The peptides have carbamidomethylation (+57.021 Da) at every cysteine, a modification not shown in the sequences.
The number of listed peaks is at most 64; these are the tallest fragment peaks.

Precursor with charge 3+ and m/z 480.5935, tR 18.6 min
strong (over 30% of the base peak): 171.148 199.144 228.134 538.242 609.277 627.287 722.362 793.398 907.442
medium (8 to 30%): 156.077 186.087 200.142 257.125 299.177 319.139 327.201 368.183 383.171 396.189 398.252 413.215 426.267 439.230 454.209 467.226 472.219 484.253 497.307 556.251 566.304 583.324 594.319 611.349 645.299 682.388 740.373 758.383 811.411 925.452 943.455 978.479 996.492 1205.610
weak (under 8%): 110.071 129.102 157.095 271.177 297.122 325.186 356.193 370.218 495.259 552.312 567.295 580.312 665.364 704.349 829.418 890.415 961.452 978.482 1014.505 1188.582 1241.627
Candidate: AVAAAAAAAGEAAATPR [60%]; else other [40%]
Fragment matches: 484.25 is y11-H2O++; 413.22 is y9-H2O++; 996.49 is b13; 978.48 is b13-H2O; 356.19 is y3-NH3

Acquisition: The study covers Homo sapiens and Trypanosoma cruzi cruzi. Digested with trypsin. These spectra were measured on TripleTOF 6600.